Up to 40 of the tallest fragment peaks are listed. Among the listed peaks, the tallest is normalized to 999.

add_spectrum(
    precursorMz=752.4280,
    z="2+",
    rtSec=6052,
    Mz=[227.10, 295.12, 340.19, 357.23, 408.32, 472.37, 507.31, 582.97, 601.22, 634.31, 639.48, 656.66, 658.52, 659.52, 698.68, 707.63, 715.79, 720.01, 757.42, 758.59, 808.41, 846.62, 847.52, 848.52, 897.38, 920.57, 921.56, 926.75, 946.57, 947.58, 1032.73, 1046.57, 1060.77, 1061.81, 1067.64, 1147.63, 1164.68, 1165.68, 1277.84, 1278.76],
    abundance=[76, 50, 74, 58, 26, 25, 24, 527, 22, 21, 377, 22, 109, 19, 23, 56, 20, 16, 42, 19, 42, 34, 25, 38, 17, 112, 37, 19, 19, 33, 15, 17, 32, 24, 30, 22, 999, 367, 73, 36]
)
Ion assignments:
357.23,y3
472.37,y4
601.22,y5
658.52,y6
757.42,y7
920.57,y8
1067.64,y9
1164.68,y10
582.97,y10²⁺
1277.84,y11
639.48,y11²⁺
227.10,b2
846.62,b7
1032.73,b9
659.52,y6+i
758.59,y7+i
921.56,y8+i
1165.68,y10+i
1278.76,y11+i
Top candidate: ILIPFYVGEDPLK
Posterior probability: 99%
Modified residues: none | Calculated mass: 1502.8385 Da | Precursor error: +2.0 ppm | Matched intensity: 83% | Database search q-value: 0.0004 | From protein: ribonucleoside-diphosphate reductase (nrdF, Q601P5) | Position in protein: 171-183 | Observed mass: 1502.841 Da

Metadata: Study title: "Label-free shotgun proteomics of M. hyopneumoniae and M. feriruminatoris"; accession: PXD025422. Species listed for the study: Mesomycoplasma hyopneumoniae 232 and Mycoplasma feriruminatoris. Recorded for this sample: strain: 232; material: cells; medium: Hayflick medium without glucose with 0.5% sodium pyruvate; time: 48 h growth. The digestion used trypsin. The spectra come from LTQ Orbitrap Velos, and fragmentation was by CID. The fragment scans are low resolution (about ±0.5 m/z).